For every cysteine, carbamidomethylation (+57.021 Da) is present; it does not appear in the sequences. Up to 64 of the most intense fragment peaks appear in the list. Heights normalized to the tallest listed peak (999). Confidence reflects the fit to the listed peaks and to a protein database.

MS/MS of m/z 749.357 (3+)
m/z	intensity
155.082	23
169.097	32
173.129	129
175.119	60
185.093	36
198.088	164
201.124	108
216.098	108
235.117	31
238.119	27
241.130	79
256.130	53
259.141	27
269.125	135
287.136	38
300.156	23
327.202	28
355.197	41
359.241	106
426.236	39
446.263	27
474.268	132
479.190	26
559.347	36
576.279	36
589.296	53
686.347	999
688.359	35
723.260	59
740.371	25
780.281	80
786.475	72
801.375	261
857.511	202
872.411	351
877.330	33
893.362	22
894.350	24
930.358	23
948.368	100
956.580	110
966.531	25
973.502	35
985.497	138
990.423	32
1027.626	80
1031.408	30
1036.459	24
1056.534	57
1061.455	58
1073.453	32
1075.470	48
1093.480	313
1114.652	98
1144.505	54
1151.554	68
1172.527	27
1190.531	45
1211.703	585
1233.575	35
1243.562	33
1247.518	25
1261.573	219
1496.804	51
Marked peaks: 175.119 = y1 +R, 359.241 = y3 +AL, 474.268 = y4 +D, 589.296 = y5 +D, 686.347 = y6 +P, 801.375 = y7 +D, 872.411 = y8 +A, 985.497 = y9 +L, 1056.534 = y10 +A, 201.124 = b2 +TV, 1036.459 = b9, 1093.480 = b10 +G, 1190.531 = b11 +P, 1261.573 = b12 +A, 1075.470 = b10-H2O, 1172.527 = b11-H2O, 1243.562 = b12-H2O, 173.129 = a2, 1233.575 = a12, 155.082 = internal GP, 169.097 = internal PA, 300.156 = internal LAD, 479.190 = internal PHED, 723.260 = internal PHEDED
First choice: TVIPHEDEDGPALADPDDALR (99%)
Mods: none; Calculated monoisotopic mass: 2245.0499 Da; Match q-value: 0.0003; From protein: Pentachlorophenol 4-monooxygenase (pcpB3, A0ABY3YUB9); Protein positions: 469-489; Taxon: Streptomyces rimosus; Order taken from the database: T1-V2, I3-D9, A19-L20

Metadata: The sample was taken from Streptomyces rimosus subsp. rimosus. Sample details: material: cells. Protease for the digest: trypsin. Analysis was carried out on Q Exactive HF. The peak lists were processed by MaxQuant, which moves fragments of known charge to their 1+ m/z.